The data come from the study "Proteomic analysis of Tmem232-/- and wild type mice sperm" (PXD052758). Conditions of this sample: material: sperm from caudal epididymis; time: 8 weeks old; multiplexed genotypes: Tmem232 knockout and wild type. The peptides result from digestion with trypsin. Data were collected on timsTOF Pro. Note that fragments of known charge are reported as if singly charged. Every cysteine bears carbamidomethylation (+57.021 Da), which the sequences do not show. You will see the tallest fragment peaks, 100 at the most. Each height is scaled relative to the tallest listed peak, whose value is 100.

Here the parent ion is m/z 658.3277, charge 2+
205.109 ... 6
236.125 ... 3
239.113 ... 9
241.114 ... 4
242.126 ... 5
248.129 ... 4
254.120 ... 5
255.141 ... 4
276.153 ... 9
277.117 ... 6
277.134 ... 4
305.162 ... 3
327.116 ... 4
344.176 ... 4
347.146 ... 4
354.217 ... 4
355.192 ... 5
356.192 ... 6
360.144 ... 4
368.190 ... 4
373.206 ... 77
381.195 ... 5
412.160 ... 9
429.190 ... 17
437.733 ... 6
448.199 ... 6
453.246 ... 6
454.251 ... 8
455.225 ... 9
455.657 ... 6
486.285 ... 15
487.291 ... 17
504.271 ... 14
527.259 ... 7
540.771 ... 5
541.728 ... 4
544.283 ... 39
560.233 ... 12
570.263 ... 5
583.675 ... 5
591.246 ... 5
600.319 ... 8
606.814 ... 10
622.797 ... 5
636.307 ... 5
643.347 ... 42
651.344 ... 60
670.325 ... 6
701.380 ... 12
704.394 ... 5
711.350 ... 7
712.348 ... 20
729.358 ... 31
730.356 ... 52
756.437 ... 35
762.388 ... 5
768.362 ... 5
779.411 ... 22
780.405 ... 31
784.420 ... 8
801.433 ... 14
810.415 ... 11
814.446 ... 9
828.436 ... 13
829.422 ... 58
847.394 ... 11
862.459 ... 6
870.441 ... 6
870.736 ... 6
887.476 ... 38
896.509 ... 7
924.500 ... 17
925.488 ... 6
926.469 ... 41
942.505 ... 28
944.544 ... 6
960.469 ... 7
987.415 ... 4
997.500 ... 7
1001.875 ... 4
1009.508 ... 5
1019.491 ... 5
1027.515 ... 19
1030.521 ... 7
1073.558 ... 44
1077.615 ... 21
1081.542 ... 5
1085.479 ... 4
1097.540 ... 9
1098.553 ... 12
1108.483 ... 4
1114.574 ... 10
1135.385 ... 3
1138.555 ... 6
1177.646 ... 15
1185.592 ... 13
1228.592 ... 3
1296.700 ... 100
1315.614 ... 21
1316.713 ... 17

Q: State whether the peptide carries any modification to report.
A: None to report.

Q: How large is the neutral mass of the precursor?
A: The expression (m/z − 1.00728) × 2 evaluates to 1314.641 Da.

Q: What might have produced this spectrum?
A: NQWMLVTGNPR, 99%

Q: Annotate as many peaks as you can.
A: 255.14 (y2-NH3); 412.16 (b3-NH3); 429.19 (b3); 527.26 (y5-NH3); 544.28 (y5); 560.23 (b4); 643.35 (y6); 756.44 (y7); 870.44 (y8-NH3); 887.48 (y8); 1073.56 (y9)

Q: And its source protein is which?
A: Cilia- and flagella-associated protein 161 (Cfap161, Q6P8Y0), residues 265 to 275.

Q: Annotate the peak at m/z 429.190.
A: At m/z 429.190 the ion is b3, which denotes the first 3 residues (NQW), charge 1+.

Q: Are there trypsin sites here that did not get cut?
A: None.

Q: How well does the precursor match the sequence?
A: The theoretical m/z is 658.3324, which gives an error of -7.2 ppm.